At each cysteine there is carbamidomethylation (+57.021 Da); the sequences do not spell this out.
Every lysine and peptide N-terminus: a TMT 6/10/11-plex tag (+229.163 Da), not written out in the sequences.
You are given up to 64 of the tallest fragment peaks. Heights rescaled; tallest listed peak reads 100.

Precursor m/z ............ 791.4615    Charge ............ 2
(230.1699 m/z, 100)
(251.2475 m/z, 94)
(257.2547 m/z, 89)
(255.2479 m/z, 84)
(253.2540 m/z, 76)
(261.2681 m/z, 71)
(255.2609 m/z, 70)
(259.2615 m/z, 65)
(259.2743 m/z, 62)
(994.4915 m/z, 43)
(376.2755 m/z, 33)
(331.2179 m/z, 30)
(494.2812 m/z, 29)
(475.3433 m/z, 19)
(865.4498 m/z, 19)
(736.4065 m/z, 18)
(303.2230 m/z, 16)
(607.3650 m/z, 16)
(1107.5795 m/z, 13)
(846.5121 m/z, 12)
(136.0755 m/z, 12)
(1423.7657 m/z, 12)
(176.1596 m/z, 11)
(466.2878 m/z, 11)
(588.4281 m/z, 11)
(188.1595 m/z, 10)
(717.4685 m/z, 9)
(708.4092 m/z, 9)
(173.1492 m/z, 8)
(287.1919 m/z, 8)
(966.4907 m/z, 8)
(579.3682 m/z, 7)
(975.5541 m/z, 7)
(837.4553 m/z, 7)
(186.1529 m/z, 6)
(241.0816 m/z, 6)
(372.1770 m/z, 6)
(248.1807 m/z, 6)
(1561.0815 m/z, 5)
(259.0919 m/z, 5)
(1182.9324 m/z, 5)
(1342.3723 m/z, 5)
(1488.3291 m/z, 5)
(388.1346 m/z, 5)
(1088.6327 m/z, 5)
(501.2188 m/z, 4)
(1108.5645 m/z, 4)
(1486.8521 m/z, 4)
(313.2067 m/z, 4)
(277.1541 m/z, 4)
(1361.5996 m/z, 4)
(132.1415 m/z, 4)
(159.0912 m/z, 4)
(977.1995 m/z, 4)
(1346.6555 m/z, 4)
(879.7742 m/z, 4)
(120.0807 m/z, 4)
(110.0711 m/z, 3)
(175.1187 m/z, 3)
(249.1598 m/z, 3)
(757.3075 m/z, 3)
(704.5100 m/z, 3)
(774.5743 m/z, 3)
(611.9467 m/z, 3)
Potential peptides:
1) TYLEEELVK, 99%
Chemical formula: C67[13C]8H122N12[15N]2O22 | Calculated monoisotopic mass: 1580.9067 Da | Precursor mass error: +1.1 ppm | Intensity explained: 37% | Cleavages seen: 8 of 8 | Source protein: Kinase (MGAL_10B091481, A0A8B6BXK3) | Protein's organism: Mytilus galloprovincialis | Order not shown by the fragments: none
Peak labels: y1+ +K at 376.2755, y2+ +V at 475.3433, y3+ +L at 588.4281, y4+ +E at 717.4685, y5+ +E at 846.5121, y6+ +E at 975.5541, y7+ +L at 1088.6327, b1+ +T at 331.2179, b2+ +Y at 494.2812, b3+ +L at 607.3650, b4+ +E at 736.4065, b5+ +E at 865.4498, b6+ +E at 994.4915, b7+ +L at 1107.5795, a1+ at 303.2230, a2+ at 466.2878, a3+ at 579.3682, a4+ at 708.4092, a5+ at 837.4553, a6+ at 966.4907, LEE internal at 372.1770, EEE internal at 388.1346, LEEE internal at 501.2188, imm(Y) at 136.0755, tag ion at 230.1699

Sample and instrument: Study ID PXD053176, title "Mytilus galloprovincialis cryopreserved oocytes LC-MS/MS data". The material is from Mytilus galloprovincialis. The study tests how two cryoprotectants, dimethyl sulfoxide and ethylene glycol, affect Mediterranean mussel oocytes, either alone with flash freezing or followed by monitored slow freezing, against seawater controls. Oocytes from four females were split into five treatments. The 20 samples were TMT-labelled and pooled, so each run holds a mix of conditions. Sample conditions: material: oocytes; multiplexed conditions: seawater control, DMSO 1.5 M, ethylene glycol 1.5 M, each cryoprotectant with flash freezing or monitored slow freezing; fraction: 3. Digest: trypsin. The experiment used LTQ Orbitrap Elite as its mass spectrometer.